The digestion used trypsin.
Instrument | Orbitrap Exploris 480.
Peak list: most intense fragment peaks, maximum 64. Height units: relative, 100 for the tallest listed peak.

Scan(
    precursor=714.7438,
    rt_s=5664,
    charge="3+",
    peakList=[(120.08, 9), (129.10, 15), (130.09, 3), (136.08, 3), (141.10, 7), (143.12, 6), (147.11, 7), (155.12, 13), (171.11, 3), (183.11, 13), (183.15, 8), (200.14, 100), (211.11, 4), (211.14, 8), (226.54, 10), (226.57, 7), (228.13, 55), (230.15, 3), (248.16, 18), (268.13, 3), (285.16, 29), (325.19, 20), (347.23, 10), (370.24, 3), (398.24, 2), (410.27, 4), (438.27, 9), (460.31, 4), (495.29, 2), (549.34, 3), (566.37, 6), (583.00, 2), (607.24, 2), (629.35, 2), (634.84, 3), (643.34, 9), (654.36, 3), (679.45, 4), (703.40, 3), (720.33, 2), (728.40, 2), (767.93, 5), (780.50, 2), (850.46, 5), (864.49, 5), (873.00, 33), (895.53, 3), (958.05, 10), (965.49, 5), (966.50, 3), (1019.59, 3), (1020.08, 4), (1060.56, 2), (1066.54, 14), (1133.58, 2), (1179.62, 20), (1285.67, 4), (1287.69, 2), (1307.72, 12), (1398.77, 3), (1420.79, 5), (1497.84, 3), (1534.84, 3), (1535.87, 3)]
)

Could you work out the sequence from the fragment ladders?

The neutral mass of the precursor (m/z 714.7438, 3+) is 2141.210 Da.

Take water plus a proton (19.018) as the start and read the y series from the C-terminus:
y1 147.11: +128.09 = K
y2 248.16: +101.05 = T
y3 347.23: +99.07 = V
y4 460.31: +113.08 = L/I
y6 703.40: +243.09 = a gap that fits D + Q, or E + N, or G + W (order open)
y8 965.49: +262.09 = a gap that fits D + F, or M + M (order open)
y9 1066.54: +101.05 = T
y10 1179.62: +113.08 = L/I
y11 1307.72: +128.10 = K
y12 1420.79: +113.07 = L/I
y13 1534.84: +114.05 = N
Intact peptide (MH+) less the final y ion: 607.38 = a gap of unknown composition

b ladder from the N-terminus, baseline proton = 1.007:
b2 228.13: +227.12 = a gap that fits A + R, or L/I + N, or Q + V (order open)
b3 285.16: +57.03 = G
b4 398.24: +113.08 = L/I
b5 495.29: +97.05 = P

From b 495.29, y 1534.84 and the neutral mass: 113.09 = L/I

Putting the steps together: [227.12]GLPLNLKLT[262.09][243.09]LVTK. This is not a full sequence. Each L may be isoleucine.

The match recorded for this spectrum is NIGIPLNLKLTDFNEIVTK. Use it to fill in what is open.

NI weighs 227.127, for the gap of 227.12.
DF weighs 262.095, for the gap of 262.09.
NE weighs 243.086, for the gap of 243.09.
Peptide mass: 2141.210 Da (calculated).

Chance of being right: 0.99
Annotated peaks: 120.08 is F immonium | 129.10 is y1-H2O | 130.09 is y1-NH3 | 143.12 is internal IG-CO | 147.11 is y1 | 171.11 is internal IG | 183.15 is internal IP-CO | 200.14 is a2 | 211.11 is b2-NH3 | 211.14 is internal IP | 228.13 is b2 | 230.15 is y2-H2O | 248.16 is y2 | 268.13 is b3-NH3 | 285.16 is b3 | 325.19 is internal PLN | 347.23 is y3 | 370.24 is a4 | 398.24 is b4 | 438.27 is internal IPLN | 460.31 is y4 | 495.29 is b5 | 566.37 is internal PLNLK | 654.36 is y11++ | 703.40 is y6 | 767.93 is y13++ | 864.49 is y15-NH3++ | 873.00 is y15++ | 958.05 is y17++ | 965.49 is y8 | 1066.54 is y9 | 1179.62 is y10 | 1307.72 is y11 | 1420.79 is y12 | 1534.84 is y13 | 1535.87 is b14-H2O